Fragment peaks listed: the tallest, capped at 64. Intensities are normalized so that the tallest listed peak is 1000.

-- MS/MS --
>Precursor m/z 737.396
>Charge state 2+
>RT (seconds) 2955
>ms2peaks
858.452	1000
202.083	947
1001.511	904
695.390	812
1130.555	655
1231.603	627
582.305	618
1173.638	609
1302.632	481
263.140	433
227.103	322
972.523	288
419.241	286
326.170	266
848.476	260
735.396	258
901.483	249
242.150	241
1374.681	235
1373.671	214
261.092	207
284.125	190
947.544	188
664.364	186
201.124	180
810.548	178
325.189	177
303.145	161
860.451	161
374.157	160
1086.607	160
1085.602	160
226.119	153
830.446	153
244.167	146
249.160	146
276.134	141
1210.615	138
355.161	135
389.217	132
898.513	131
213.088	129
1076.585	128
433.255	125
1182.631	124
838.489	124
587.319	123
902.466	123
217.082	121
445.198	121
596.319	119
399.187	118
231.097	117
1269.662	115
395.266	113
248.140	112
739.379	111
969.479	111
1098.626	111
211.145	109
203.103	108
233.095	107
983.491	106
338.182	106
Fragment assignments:
202.083	b2
284.125	b3-NH3
587.319	y11++
735.396	y7
848.476	y8
947.544	y9
1076.585	y10
1173.638	y11
ID: SNVPEVLATLTDSK (confidence 99%)
Theoretical neutral mass: 1472.7722 Da
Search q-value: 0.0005
Protein: Leukocyte elastase inhibitor-like (LOC113520443, A0A6J1WYU5)
Protein positions: 380-393
Protein's organism: Galleria mellonella

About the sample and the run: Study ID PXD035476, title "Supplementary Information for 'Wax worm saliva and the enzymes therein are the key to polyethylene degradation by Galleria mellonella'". Source organism: Galleria mellonella. The study asks whether wax worm (Galleria mellonella larva) saliva and its enzymes oxidize and depolymerize polyethylene. Saliva proteins were profiled by shotgun proteomics, and fractions from size exclusion and ion exchange chromatography were analysed to narrow down candidate oxidases. Recorded for this sample: material: saliva; time: larva; medium: beeswax. The peptides come from proteins digested with trypsin. Mass spectrometer: Q Exactive HF.